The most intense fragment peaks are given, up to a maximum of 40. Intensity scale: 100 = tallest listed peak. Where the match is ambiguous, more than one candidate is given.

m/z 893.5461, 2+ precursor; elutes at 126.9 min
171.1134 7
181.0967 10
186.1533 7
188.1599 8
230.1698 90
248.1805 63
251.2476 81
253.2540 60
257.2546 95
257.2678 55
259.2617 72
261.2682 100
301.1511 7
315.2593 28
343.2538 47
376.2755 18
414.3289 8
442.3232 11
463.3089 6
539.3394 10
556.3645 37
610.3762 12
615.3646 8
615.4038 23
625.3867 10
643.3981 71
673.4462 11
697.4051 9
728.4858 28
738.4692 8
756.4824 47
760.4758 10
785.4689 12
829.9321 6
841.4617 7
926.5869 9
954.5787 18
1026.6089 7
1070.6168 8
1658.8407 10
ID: [+229.1629]-LSANVALQSPISK[+229.1629] (prob. 99%)
Modifications: a TMT 6/10/11-plex tag on the N-terminus and a TMT 6/10/11-plex tag on K13 | Molecular formula: C74[13C]8H142N18[15N]2O23 | Precursor error: +0.6 ppm | Cleavages seen: 8 of 12 | Residues whose order the peaks leave open: S2-A3, V5-A6, L7-Q8, P10-I11
Peak labels: 230.1698 tag ion; 315.2593 a1; 343.2538 b1; 376.2755 y1; 463.3089 y2; 615.3646 b4; 643.3981 y10²⁺; 673.4462 y4; 697.4051 b5-NH3; 760.4758 y5; 785.4689 b6; 1026.6089 b8

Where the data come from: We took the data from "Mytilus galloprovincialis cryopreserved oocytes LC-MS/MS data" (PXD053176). The biological source of the sample is Mytilus galloprovincialis. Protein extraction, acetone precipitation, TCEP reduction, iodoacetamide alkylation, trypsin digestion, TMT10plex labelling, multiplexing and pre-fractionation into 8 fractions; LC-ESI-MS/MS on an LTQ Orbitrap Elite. The sample: material: oocytes; multiplexed conditions: seawater control, DMSO 1.5 M, ethylene glycol 1.5 M, each cryoprotectant with flash freezing or monitored slow freezing; fraction: 8. The digesting enzyme was trypsin. Which instrument? LTQ Orbitrap Elite.